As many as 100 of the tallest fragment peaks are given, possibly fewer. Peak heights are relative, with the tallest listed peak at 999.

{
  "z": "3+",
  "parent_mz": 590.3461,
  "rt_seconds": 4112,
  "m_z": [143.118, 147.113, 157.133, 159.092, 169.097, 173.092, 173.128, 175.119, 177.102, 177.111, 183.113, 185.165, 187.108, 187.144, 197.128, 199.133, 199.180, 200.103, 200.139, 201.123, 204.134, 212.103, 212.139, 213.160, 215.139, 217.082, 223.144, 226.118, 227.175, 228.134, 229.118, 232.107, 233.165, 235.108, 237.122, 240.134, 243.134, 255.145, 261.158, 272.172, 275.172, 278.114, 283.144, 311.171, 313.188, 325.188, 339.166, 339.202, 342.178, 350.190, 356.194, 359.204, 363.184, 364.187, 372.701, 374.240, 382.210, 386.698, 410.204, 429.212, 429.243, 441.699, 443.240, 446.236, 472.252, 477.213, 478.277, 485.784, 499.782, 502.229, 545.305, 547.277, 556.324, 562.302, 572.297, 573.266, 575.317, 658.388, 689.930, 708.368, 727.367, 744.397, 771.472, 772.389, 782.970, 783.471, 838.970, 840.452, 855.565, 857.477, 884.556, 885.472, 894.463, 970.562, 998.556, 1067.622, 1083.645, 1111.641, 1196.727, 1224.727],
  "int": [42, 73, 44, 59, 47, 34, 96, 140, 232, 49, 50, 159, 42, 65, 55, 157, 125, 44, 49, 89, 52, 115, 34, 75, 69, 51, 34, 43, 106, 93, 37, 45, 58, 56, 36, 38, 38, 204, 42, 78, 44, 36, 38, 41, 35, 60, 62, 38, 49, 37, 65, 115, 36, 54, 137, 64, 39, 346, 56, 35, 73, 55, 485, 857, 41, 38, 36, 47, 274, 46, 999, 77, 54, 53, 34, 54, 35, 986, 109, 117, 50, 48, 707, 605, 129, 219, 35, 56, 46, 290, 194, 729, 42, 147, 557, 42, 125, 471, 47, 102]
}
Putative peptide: [+57.0215]-FWRPQILLLVSSPR
Confidence: 0.85
Not ruled out: none of these (0.15)
Mods: carbamidomethylation on the N-terminus
Molecular formula: C84H133N23O19
Calculated mass: 1768.0148 Da
Explained intensity: 75%
Cleavages seen: 12 of 13
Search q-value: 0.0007
Source protein: Solute carrier family 12 member 9 (Dmel\CG10413, Q9VJ75)
Identified fragments: 175.119 y1; 272.172 y2; 359.204 y3; 446.236 y4; 545.305 y5; 658.388 y6; 771.472 y7; 884.556 y8; 689.930 y12²⁺; 782.970 y13²⁺; 547.277 b3; 772.389 b5; 386.698 b5²⁺; 885.472 b6; 443.240 b6²⁺; 998.556 b7; 499.782 b7²⁺; 1111.641 b8; 556.324 b8²⁺; 1224.727 b9; 255.145 y2-NH3; 342.178 y3-NH3; 429.212 y4-NH3; 177.102 a1; 363.184 a2; 744.397 a5; 857.477 a6; 970.562 a7; 1083.645 a8; 1196.727 a9; 169.097 VS-H2O internal; 185.165 LV-CO internal; 187.108 VS internal; 199.180 IL-CO internal; 213.160 LV internal; 226.118 PQ internal; 227.175 IL internal; 339.202 PQI internal; 159.092 imm W; 783.471 y13²⁺ M+1

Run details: organism=Drosophila melanogaster. The sample: material: ovary; genotype: transgenic Zucchini-TurboID; treatment: bait: Zucchini-TurboID; extract: streptavidin-enriched biotinylated peptides. Peptides were produced with trypsin as the protease. Fragment spectra were generated by HCD and measured on Orbitrap Eclipse.